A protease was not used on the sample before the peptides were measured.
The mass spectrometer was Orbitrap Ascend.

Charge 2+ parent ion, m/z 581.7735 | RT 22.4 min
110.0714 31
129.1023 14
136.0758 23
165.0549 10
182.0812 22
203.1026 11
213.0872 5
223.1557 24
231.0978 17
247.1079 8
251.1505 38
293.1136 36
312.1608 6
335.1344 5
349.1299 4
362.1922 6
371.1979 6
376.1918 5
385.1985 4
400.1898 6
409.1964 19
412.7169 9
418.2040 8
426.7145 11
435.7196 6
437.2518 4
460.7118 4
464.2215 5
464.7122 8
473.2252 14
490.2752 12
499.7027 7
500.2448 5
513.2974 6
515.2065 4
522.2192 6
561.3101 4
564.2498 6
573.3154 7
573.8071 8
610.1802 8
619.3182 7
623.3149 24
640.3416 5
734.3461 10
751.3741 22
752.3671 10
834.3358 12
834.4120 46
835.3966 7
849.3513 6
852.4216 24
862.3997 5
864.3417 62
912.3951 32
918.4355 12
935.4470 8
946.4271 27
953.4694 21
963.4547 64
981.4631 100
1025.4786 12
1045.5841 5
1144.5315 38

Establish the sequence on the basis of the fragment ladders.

A neutral mass of 1161.532 Da follows from the precursor at m/z 581.7735 with charge 2+.

y series, C-terminal end first, starting from the mass of water plus a proton (19.018):
y1 182.0812: +163.0634 = Y
y(n) 912.3951: +730.3139 = a gap, left open
y(n) 1025.4786: +113.0835 = L/I
From the last y ion to the whole peptide (MH+): 137.06 = H

Reading from the N-terminal end, the b series starts at a proton (1.007):
b2 251.1505: +250.1432 = a mass that would fit H + L/I
b(n) 623.3149: +372.1644 = possibly W + W
b(n) 751.3741: +128.0592 = Q
b(n) 852.4216: +101.0475 = T
b(n) 981.4631: +129.0415 = E
Step from the final b ion to the whole peptide (MH+ - H2O): 163.07 = Y

Partial sequence: HL<gap 372.1644>QTEY. Any L could be I.

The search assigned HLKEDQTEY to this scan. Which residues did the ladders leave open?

372.1644 = KED (calculated 372.164)
The whole peptide comes to 1161.530 Da, against 1161.532 measured.

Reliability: 99%
Annotation: immonium H 110.07; immonium Y 136.08; y1 182.08; int. TE-CO 203.10; int. TE-H2O 213.09; a2 223.16; int. TE 231.10; b2 251.15; y2-H2O 293.11; b5^2 312.16; b6^2 376.19; b7-NH3^2 418.20; b7^2 426.71; b4-H2O 490.28; y4-H2O 522.22; b5 623.31; b6-NH3 734.35; b6 751.37; b7-H2O 834.41; b7-NH3 835.40; b7 852.42; y7 912.40; a8 953.47; b8-H2O 963.45; b8 981.46; y8 1025.48